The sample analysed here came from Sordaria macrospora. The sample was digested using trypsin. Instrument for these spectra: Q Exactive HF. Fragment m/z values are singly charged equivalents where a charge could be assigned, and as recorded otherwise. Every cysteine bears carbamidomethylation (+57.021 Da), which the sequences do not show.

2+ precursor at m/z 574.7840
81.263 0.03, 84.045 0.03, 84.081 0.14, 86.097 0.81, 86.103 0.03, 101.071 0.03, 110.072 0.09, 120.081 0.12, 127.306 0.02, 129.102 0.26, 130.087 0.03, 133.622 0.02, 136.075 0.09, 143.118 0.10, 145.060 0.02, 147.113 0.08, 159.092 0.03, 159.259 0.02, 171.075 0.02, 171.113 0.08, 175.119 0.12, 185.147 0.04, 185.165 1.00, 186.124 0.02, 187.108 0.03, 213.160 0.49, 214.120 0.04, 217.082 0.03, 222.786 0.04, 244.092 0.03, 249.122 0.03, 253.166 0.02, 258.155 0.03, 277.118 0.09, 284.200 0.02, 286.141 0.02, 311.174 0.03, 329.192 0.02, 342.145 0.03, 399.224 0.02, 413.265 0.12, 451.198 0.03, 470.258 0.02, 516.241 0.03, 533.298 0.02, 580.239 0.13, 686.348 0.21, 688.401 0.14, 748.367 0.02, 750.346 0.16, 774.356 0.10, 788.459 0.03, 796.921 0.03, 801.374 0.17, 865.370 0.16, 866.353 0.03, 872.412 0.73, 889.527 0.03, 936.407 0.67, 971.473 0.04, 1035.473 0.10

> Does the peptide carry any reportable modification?
Yes, it bears oxidation on M9.

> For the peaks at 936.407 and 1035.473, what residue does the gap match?
Peak-to-peak difference 99.066; matches valine (V), residue mass 99.068.

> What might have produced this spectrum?
IVADGLEEM[+15.9949]R
Confidence in the match: high

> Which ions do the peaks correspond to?
mz,ion
84.05,immonium E-H2O
86.10,immonium L/I
143.12,int(VA-CO)
171.11,int(VA)
175.12,y_1
185.17,a_2
213.16,b_2
244.09,int(ADG)
258.16,y_2-CH4SO
284.20,b_3
286.14,int(VAD)
399.22,b_4
451.20,y_3
516.24,y_4-CH4SO
580.24,y_4
686.35,y_6-CH4SO
750.35,y_6
801.37,y_7-CH4SO
865.37,y_7
872.41,y_8-CH4SO
936.41,y_8
971.47,y_9-CH4SO
1035.47,y_9

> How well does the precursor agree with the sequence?
Against the calculated m/z of 574.7844, the error is -0.8 ppm.

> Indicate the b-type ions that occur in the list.
b2, b3 and b4.

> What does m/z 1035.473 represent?
The ion at m/z 1035.473 is y_9, corresponding to the last 9 residues (VADGLEEMR), charge 1+.

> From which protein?
Transport protein USO1 (SMACR_09359, A0A8S8ZFR5), residues 577 to 586.